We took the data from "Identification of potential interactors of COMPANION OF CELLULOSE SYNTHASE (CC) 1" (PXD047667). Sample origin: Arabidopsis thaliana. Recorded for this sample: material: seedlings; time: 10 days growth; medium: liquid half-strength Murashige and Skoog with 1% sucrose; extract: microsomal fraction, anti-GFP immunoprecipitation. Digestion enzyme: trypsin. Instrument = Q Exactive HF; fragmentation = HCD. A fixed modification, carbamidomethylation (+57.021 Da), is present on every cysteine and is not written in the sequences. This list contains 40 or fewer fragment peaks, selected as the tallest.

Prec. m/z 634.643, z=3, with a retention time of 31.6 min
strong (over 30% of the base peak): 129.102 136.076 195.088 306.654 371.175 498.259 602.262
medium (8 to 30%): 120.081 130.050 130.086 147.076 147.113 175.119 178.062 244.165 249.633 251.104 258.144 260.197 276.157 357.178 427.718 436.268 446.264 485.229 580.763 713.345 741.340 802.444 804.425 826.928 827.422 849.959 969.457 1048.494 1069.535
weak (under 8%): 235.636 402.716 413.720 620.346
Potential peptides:
- RFGHNEIDEPSFTQPK [very high, 99%]
PTMs: none
Intensity explained: 60%
Backbone bonds with an ion: 9 of 15
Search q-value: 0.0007
Precursor neutral mass: 1900.907 Da
Order not shown by the fragments: R1-H4, P10-S11, F12-Q14
Interpreted peaks: 120.081 = F immonium, 129.102 = y1-H2O, 130.086 = y1-NH3, 147.113 = y1, 195.088 = internal GH, 244.165 = y2, 249.633 = b4++, 306.654 = b5++, 357.178 = internal NEI, 371.175 = b6++, 402.716 = y7++, 427.718 = b7++, 485.229 = b8++, 498.259 = b4, 620.346 = y5, 713.345 = a6, 741.340 = b6, 804.425 = y7, 969.457 = b8, 1048.494 = y9